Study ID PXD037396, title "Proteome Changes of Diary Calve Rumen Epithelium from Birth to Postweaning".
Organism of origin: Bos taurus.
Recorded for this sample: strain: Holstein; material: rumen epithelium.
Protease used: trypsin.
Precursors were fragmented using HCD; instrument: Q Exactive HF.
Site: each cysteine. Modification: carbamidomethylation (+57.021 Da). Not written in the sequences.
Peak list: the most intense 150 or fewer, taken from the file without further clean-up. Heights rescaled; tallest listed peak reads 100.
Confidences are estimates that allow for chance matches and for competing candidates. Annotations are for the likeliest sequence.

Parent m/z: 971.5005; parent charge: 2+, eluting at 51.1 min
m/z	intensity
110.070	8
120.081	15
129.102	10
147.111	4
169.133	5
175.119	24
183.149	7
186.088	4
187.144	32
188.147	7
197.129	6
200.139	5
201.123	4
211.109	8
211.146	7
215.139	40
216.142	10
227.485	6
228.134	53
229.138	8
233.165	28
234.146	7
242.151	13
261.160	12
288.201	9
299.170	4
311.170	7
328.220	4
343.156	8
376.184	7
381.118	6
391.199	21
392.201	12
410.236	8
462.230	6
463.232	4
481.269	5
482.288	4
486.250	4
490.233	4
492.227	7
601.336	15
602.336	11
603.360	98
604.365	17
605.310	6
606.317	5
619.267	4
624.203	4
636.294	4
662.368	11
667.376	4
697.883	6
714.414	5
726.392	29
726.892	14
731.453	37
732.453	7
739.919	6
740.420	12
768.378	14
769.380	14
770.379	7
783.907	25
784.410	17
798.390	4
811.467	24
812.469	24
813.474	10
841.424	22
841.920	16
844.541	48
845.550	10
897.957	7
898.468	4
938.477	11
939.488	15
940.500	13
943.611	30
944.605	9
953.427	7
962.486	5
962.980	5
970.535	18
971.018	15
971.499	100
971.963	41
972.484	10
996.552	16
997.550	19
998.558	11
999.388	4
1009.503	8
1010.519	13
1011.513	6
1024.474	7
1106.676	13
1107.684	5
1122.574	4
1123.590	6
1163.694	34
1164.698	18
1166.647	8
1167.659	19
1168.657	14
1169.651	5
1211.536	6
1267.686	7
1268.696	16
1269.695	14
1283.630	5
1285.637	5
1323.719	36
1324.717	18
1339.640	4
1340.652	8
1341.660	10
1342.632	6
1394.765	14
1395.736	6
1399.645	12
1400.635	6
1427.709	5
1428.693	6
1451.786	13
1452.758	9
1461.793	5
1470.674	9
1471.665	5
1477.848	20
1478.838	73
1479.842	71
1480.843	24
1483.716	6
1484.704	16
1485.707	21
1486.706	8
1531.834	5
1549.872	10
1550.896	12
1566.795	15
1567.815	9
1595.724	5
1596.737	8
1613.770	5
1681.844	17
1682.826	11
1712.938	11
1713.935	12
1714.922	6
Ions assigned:
y1 175.119
y2 288.201
y5 603.360
y6 731.453
y7 844.541
y8 943.611
y9 1106.676
y10 1163.694
y11 1323.719
y11^2+ 662.368
y12 1394.765
y12^2+ 697.883
y13 1451.786
y13^2+ 726.392
y14 1566.795
y14^2+ 783.907
y15 1681.844
y15^2+ 841.424
y16^2+ 897.957
b2 261.160
b3 376.184
b6 619.267
b9 999.388
b11 1211.536
b12 1339.640
a2 233.165
prec-18^2+ 962.486
prec^2+ 971.499
immonium F 120.081
y5 iso1 604.365
y13^2+ iso1 726.892
y6 iso1 732.453
y14^2+ iso1 784.410
y15^2+ iso1 841.920
y7 iso1 845.550
prec-18^2+ iso1 962.980
y9 iso1 1107.684
y10 iso1 1164.698
y11 iso1 1324.717
Candidate: FLDN(deam)GACGYVLKPAFLR - 99%
Formula: C90H136N22O24S
Calculated monoisotopic mass: 1940.9819 Da
Precursor mass error: +2.4 ppm
Matched intensity: 39%
Taxon: Bos taurus
Neutral mass: 1940.986 Da
Residues whose order the peaks leave open: P13-F15